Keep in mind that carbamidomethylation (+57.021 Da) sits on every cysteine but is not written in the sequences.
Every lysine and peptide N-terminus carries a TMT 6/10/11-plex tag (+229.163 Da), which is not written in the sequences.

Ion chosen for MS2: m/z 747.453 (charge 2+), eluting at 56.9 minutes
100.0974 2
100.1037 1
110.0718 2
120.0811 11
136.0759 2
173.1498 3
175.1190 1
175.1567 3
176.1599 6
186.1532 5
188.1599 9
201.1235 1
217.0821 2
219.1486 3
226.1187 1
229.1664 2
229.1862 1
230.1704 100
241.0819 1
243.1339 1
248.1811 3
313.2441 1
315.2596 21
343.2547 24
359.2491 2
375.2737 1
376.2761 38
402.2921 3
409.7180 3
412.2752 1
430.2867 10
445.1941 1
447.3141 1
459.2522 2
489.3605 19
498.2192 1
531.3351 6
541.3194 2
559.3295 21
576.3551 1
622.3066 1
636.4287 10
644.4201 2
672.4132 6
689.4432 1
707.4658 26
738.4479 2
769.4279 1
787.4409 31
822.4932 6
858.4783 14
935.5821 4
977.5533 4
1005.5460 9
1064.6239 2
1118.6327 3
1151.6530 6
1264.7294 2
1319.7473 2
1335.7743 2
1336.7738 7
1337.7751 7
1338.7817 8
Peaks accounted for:
| m/z | ion |
|---|---|
| 376.28 | y1 |
| 489.36 | y2 |
| 636.43 | y3 |
| 707.47 | y4 |
| 822.49 | y5 |
| 935.58 | y6 |
| 1064.62 | y7 |
| 1151.65 | y8 |
| 343.25 | b1 |
| 430.29 | b2 |
| 559.33 | b3 |
| 672.41 | b4 |
| 787.44 | b5 |
| 858.48 | b6 |
| 1005.55 | b7 |
| 1118.63 | b8 |
| 359.25 | y1-NH3 |
| 412.28 | b2-H2O |
| 541.32 | b3-H2O |
| 769.43 | b5-H2O |
| 315.26 | a1 |
| 402.29 | a2 |
| 531.34 | a3 |
| 644.42 | a4 |
| 977.55 | a7 |
| 738.45 | precursor-H2O^2 |
| 217.08 | int. SE |
| 243.13 | int. EL |
| 445.19 | int. SELD |
| 120.08 | F immonium |
| 230.17 | tag ion |
Possible peptides:
1. ISELDAFLK (99%)
Chemical formula: C64[13C]8H118N12[15N]2O19
Matched intensity: 82%
Backbone bonds with an ion: 8 of 8
Protein match: Proteasome activator complex subunit 1 (Psme1, P97371)
Position in protein: 37-45
Taxon: Mus musculus
Observed mass: 1492.891 Da
Residues the ladder does not order: none

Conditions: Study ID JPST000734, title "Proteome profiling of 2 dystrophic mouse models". Sample origin: Mus musculus. Digested with trypsin. Which instrument and fragmentation? Q Exactive and HCD.